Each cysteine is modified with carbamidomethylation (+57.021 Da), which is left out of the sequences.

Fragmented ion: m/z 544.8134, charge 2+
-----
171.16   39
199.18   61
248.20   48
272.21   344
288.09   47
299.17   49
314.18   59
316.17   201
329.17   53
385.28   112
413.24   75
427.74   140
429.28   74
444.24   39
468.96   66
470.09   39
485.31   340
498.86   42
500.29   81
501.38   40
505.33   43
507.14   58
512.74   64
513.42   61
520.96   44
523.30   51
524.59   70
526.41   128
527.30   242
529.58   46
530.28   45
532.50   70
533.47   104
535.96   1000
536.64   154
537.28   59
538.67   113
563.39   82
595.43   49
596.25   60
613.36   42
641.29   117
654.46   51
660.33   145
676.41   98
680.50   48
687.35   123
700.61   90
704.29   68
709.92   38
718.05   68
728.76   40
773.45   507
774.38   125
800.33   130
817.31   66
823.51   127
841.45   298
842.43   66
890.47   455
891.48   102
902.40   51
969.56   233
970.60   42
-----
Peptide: VVDVLDSIKT (prob. 99%)
Modified residues: none
Error: -0.2 ppm
Cleavages seen: 7 of 9
From protein: Carbonic anhydrase 2 (CA2, P00918)
Taxon: Homo sapiens
Termini: one end was not made by the enzyme
Identified fragments:
171.16  a2
199.18  b2
248.20  y2
314.18  b3
385.28  a4
413.24  b4
485.31  b9(2+)
526.41  b5
535.96  p-18(2+)
563.39  y5
613.36  a6
641.29  b6
676.41  y6
823.51  b8-18
841.45  b8
842.43  b8+i
890.47  y8
891.48  y8+i
969.56  b9
970.60  b9+i

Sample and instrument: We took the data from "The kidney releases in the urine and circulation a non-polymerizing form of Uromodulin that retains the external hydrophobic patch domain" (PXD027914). The analysed material came from Homo sapiens. Sample details: method: Orbitrap Fusion Lumos, trypsin digest, CID. Proteins were subjected to digestion with trypsin. These are CID spectra. Fragment masses are of low resolution, good to about 0.5 m/z.